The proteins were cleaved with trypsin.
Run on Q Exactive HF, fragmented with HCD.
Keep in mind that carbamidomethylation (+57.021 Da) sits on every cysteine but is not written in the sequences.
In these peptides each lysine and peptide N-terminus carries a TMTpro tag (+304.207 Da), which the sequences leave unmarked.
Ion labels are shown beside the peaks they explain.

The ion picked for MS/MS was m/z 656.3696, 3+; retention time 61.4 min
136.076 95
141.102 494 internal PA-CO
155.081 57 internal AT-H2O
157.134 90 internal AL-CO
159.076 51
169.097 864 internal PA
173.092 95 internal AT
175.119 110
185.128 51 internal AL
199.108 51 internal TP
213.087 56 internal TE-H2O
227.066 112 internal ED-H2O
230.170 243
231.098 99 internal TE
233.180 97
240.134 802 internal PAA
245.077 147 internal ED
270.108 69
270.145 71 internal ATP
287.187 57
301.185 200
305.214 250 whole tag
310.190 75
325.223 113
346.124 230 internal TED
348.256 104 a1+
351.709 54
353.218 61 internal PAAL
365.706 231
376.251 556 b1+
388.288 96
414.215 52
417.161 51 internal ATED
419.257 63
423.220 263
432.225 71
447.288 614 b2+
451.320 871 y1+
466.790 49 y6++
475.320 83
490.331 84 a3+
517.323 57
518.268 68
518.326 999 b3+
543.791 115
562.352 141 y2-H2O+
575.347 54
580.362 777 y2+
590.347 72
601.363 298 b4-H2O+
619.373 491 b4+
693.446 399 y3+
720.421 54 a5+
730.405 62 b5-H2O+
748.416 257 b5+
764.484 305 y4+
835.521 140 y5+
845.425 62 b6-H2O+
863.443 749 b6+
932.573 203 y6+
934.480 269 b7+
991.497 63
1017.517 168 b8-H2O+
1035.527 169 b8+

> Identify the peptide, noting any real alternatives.
AAATEDATPAALEK (99%)

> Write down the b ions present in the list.
b1, b2, b3, b4, b5, b6, b7 and b8.